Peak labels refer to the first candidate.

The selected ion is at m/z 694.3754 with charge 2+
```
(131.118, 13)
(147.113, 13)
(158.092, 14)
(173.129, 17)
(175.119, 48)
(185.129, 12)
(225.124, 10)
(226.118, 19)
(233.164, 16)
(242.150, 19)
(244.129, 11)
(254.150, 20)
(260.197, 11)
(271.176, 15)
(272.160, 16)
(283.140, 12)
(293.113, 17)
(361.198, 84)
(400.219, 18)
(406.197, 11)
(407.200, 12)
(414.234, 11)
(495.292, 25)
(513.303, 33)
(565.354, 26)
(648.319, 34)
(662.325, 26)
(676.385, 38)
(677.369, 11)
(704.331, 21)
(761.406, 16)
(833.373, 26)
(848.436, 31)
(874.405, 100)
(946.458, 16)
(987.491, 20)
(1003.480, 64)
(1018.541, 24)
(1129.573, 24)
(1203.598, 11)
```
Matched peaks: 147.113 is y1; 225.124 is b2-17; 242.150 is b2; 260.197 is y2; 648.319 is y6; 761.406 is y7; 848.436 is y8; 1018.541 is y10; 1129.573 is y11-17
Best match: IQQGLSIGSDEIK (99%)
Matched intensity: 19% | Source protein: phenylalanine--tRNA ligase (KK1_012360, A0A151TGA0) | Position in protein: 136-148 | Taxon: Cajanus cajan | Observed mass: 1386.736 Da
Looks chimeric with: VGDKLPDSVDWR (2+, m/z 693.85): 175.119 is y1; 361.198 is y2; 400.219 is b4; 513.303 is b5; 662.325 is y5; 874.405 is y7; 987.491 is y8

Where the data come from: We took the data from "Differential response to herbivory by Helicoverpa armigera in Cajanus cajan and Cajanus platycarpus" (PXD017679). The sample is from Cajanus cajan. Conditions of this sample: material: leaf. The protease used was trypsin. The instrument used was Q Exactive HF.